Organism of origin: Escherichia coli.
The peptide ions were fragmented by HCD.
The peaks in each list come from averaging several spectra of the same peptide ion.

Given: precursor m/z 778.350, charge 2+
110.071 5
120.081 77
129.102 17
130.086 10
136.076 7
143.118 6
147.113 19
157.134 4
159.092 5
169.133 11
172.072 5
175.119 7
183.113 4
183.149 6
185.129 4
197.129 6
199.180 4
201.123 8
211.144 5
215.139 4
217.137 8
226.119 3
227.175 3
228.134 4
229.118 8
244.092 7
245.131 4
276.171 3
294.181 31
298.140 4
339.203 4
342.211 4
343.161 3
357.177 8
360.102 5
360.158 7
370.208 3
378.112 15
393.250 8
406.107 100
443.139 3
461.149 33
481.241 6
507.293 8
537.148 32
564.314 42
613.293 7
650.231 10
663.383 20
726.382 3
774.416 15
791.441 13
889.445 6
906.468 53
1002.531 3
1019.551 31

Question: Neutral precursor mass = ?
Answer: Subtract 1.00728 from the m/z and multiply the result by 2: 1554.685 Da.

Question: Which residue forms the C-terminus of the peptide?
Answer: Lysine, symbol K.

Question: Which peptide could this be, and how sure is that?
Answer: C(+39.99)DFMLDQVGNVFK (99%)

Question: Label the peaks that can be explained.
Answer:
mz,ion
120.081,immonium F
129.102,y_1-H2O
130.086,y_1-NH3
147.113,y_1
172.072,internal GN
201.123,internal LD-CO
217.137,internal ML-CO
228.134,internal QV
229.118,internal LD
244.092,internal DQ
245.131,internal ML
276.171,y_2-H2O
294.181,y_2
343.161,internal DQV
357.177,internal LDQ
360.158,internal MLD
370.208,internal VGNV
378.112,a_3
393.250,y_3
406.107,b_3
507.293,y_4
537.148,b_4
564.314,y_5
650.231,b_5
663.383,y_6
774.416,y_7-NH3
791.441,y_7
889.445,y_8-NH3
906.468,y_8
1002.531,y_9-NH3
1019.551,y_9

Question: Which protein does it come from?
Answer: Ribonuclease R (rnr, P21499), residues 636 to 648.

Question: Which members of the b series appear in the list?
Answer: b3, b4 and b5.

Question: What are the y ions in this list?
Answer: y1, y2, y3, y4, y5, y6, y7, y8 and y9.

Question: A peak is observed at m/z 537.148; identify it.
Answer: m/z 537.148, ion b_4, the first 4 residues (CDFM), charge 1+.